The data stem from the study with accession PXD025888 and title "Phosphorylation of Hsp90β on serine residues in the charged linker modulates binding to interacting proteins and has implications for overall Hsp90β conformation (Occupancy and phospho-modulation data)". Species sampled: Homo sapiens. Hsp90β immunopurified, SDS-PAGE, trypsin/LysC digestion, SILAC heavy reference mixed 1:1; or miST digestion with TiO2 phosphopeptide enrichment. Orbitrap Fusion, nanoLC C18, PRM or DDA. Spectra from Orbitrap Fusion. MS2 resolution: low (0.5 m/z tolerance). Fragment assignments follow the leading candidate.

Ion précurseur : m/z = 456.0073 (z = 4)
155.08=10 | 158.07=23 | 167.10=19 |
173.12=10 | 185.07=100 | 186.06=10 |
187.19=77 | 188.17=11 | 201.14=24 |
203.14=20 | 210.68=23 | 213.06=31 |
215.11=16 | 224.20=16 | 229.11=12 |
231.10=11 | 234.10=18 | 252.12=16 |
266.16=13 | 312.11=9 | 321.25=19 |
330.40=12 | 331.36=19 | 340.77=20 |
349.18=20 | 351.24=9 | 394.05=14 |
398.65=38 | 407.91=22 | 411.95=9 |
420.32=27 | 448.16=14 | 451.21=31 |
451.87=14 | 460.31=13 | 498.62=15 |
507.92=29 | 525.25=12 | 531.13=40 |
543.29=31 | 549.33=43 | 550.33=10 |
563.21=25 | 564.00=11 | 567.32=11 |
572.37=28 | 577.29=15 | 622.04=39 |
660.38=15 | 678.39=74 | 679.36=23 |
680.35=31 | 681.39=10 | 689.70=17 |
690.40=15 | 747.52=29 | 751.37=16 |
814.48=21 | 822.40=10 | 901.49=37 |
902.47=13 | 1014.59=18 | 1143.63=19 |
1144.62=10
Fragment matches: 185.07 (y1+ +R[Label:13C(6)15N(4)]) | 321.25 (y2+ +K[Label:13C(6)15N(2)]) | 420.32 (y3+ +V) | 210.68 (y3++) | 549.33 (y4+ +E) | 678.39 (y5+ +E) | 814.48 (y6+ +K[Label:13C(6)15N(2)]) | 407.91 (y6++) | 901.49 (y7+ +S) | 451.21 (y7++) | 1014.59 (y8+ +L) | 507.92 (y8++) | 622.04 (y10++ +VE) | 690.40 (y11++ +K[Label:13C(6)15N(2)]) | 747.52 (y12++ +D) | 531.13 (y13+++ +P) | 231.10 (b2+ +ET) | 751.37 (b13++) | 167.10 (y1-H2O+) | 213.06 (b2-H2O+) | 203.14 (a2+) | 572.37 (y9++ or b10++) | 660.38 (b6-H2O+ or y5-H2O+) | 1143.63 (y9+ or b10+) | 550.33 (y4+ isotope) | 679.36 (y5+ isotope)
Shortlist:
#1 ETPDK[Label:13C(6)15N(2)]VELSK[Label:13C(6)15N(2)]EEVK[Label:13C(6)15N(2)]R[Label:13C(6)15N(4)] (99%)
Theoretical neutral mass: 1819.9981 Da
Matched intensity: 53%
Bond coverage: 12 of 14
Protein: Periodic tryptophan protein 1 homolog (PWP1, Q13610)
Taxon: Homo sapiens
Order taken from the database: E1-T2, V6-E7